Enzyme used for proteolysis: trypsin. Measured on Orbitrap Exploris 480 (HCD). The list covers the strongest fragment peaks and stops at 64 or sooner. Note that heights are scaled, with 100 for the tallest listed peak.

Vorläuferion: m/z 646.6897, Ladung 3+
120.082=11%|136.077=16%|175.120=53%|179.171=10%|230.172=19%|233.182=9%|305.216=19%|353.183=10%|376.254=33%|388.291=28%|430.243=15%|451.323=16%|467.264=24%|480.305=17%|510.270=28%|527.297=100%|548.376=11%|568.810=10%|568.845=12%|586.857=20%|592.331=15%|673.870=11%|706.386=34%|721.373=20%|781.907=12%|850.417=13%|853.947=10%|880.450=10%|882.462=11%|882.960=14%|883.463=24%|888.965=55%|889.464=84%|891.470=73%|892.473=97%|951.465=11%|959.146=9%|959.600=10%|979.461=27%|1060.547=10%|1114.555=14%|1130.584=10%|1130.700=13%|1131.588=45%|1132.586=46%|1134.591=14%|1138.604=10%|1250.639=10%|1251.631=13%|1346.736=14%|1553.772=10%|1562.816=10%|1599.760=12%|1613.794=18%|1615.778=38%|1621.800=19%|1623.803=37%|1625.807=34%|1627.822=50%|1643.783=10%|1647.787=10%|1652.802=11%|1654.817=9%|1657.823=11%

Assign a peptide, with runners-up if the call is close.
[TMTpro]-ASEEEEK[TMTpro]PPASR
Posterior probability: 0.99

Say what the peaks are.
175.12 -> y1; 305.22 -> intact tag; 353.18 -> int PPAS; 376.25 -> b1; 430.24 -> y4; 480.31 -> y6(2+); 510.27 -> y5-NH3; 527.30 -> y5; 592.33 -> b3; 673.87 -> y9(2+); 706.39 -> b7(2+); 721.37 -> b4; 781.91 -> y11(2+); 850.42 -> b5; 951.47 -> a6; 959.60 -> y6; 979.46 -> b6; 1346.74 -> y9; 1562.82 -> y11

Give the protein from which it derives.
NAC-alpha domain-containing protein 1 (Nacad, Q5SWP3), residues 1173 to 1184.

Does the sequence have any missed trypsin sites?
Zero missed sites.

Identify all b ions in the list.
b1, b3, b4, b5, b6 and b7.